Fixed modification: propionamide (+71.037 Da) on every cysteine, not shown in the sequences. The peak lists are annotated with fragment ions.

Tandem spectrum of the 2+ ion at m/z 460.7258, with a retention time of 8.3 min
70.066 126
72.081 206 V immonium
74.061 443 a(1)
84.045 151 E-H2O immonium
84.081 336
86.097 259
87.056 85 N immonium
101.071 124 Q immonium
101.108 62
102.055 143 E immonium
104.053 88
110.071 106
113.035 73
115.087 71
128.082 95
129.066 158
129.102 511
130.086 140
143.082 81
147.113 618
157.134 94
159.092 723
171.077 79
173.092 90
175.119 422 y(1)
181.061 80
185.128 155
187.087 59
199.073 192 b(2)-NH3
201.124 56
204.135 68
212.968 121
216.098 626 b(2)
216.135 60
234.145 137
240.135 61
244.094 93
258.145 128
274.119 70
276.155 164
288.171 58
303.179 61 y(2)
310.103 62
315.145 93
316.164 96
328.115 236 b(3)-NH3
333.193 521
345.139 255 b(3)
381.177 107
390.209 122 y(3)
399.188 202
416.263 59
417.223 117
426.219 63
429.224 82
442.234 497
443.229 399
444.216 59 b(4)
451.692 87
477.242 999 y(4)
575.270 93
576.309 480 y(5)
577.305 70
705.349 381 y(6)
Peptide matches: {"TNEVSSQR": "99%"}
Modifications: none
Elemental formula: C35H61N13O16
Calculated mass: 919.4359 Da
Bond coverage: 6 of 7
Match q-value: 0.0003
Taxon: Bos taurus
Neutral mass: 919.437 Da

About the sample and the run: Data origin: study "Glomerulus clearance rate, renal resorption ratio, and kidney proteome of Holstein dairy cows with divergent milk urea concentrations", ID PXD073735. Taxon: Bos taurus. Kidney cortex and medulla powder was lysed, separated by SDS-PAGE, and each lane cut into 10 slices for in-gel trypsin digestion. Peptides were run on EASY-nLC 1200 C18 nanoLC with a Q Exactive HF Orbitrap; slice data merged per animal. Sample details: strain: German Holstein; material: kidney cortex and medulla; medium: total mixed ration, 15% crude protein. Digestion enzyme: trypsin. The experiment used Q Exactive HF as its mass spectrometer.